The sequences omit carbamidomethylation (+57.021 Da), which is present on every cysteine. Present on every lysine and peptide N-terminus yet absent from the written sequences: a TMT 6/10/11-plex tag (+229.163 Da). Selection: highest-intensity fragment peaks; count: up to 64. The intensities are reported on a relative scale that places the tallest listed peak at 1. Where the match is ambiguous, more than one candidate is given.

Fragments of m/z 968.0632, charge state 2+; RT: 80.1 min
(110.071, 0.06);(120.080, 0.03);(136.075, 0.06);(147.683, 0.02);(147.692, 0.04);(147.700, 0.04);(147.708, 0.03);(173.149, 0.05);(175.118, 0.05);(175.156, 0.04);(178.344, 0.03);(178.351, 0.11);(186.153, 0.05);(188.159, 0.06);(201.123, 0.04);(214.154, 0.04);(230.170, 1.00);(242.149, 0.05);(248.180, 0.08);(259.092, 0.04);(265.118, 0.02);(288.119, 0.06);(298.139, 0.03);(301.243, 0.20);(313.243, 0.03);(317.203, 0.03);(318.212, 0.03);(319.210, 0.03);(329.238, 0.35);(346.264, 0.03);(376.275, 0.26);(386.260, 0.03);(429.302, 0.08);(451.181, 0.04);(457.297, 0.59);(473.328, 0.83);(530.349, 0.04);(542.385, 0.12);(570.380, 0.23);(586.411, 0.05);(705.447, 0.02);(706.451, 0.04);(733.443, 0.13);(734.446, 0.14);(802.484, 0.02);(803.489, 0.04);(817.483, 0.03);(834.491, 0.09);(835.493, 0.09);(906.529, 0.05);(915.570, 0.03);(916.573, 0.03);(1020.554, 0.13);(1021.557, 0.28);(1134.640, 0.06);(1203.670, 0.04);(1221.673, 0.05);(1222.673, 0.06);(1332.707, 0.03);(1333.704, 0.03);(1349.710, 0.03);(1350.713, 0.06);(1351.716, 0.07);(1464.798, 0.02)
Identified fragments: whole tag (230.170), y2 (473.328), b2 (457.297), b1 (329.238), y1 (376.275), b3 (570.380), a1 (301.243), b4 (733.443), b7 (1020.554), a3 (542.385), b5 13C (835.493), b5 (834.491), a2 (429.302), imm Y (136.075), int TAD (288.119), y3 (586.411), int QI (242.149), int QI-CO (214.154), int YTAD (451.181), int IS (201.123), y6 (915.570), b10 (1349.710), a4 (705.447), int YT (265.118), y5 (802.484)
Putative peptide: VQIYTADISEIPK
Probability correct: 0.99
Other candidates: none in contention
Formula: C83[13C]8H149N17[15N]2O26
Theoretical neutral mass: 1934.1130 Da
Precursor mass error: -0.6 ppm
Intensity explained: 69%
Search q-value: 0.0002
Order taken from the database: A6-D7, S9-E10

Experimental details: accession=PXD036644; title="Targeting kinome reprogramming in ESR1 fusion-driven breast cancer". Species listed for the study: Homo sapiens and Mus musculus. Sample conditions: material: patient-derived xenograft tumor; clinical group: ER-positive breast cancer; fraction: 05. Enzyme: trypsin. Which instrument and fragmentation? LTQ Orbitrap and HCD.